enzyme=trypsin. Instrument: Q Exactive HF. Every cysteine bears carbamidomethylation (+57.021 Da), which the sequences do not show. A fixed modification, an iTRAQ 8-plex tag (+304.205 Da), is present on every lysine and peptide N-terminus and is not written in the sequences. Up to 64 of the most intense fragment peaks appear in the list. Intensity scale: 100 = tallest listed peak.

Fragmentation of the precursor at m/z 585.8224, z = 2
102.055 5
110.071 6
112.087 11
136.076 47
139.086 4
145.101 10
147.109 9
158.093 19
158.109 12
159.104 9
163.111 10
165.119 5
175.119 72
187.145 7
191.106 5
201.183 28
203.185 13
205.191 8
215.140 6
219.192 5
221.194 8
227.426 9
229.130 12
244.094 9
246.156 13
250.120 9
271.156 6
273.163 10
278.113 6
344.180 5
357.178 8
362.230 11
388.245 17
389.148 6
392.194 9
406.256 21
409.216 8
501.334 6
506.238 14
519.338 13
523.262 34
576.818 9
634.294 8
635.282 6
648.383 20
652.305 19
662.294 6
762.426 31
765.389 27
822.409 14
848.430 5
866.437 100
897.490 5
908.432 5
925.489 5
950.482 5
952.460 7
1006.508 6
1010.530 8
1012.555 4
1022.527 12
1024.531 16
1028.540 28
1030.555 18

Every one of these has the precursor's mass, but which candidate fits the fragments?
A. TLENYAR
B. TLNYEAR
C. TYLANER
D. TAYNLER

Which one? A, TLENYAR. b and y ions matched: 11 for A, 7 for B, 3 for C and 3 for D.

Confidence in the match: confident, 99%
Matched peaks:
175.12	y1
136.08	imm. Y
523.26	y4
762.43	b4
765.39	y6
406.26	b1
648.38	b3
652.31	y5
158.09	y1-NH3
506.24	y4-NH3
246.16	y2
519.34	b2
229.13	y2-NH3
112.09	imm. R-NH3
244.09	EN internal
250.12	NY-CO internal
576.82	precursor-H2O^2+
392.19	y3-NH3
357.18	LEN internal
409.22	y3
634.29	y5-H2O
501.33	b2-H2O
278.11	NY internal
635.28	y5-NH3
102.06	imm. E
925.49	b5
897.49	a5